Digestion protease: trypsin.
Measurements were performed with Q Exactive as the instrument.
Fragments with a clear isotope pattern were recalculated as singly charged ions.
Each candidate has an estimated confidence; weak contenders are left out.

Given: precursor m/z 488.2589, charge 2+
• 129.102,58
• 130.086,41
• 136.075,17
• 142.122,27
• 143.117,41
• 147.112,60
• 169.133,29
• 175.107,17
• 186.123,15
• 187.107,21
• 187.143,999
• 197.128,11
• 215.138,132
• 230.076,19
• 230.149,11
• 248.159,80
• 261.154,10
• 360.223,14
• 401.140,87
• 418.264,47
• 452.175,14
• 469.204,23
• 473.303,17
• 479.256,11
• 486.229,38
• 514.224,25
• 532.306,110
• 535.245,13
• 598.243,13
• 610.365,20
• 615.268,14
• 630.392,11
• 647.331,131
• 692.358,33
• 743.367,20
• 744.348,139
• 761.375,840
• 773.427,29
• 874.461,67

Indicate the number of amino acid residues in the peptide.
The peptide is 9 residues long.

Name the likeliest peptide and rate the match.
1. TLNDNGITK - firm, 99%

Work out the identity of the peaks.
129.10 y1-H2O+, 130.09 y1-NH3+, 147.11 y1+, 187.14 a2+, 197.13 b2-H2O+, 215.14 b2+, 230.08 int. ND, 230.15 y2-H2O+, 248.16 y2+, 401.14 int. NDNG, 418.26 y4+, 479.26 precursor-H2O++, 532.31 y5+, 598.24 b6-NH3+, 615.27 b6+, 647.33 y6+, 743.37 y7-H2O+, 744.35 y7-NH3+, 761.38 y7+, 874.46 y8+

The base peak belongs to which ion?
The peak at m/z 187.143 is a2+: the first 2 residues (TL), charge 1+, minus CO.

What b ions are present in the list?
b2 and b6.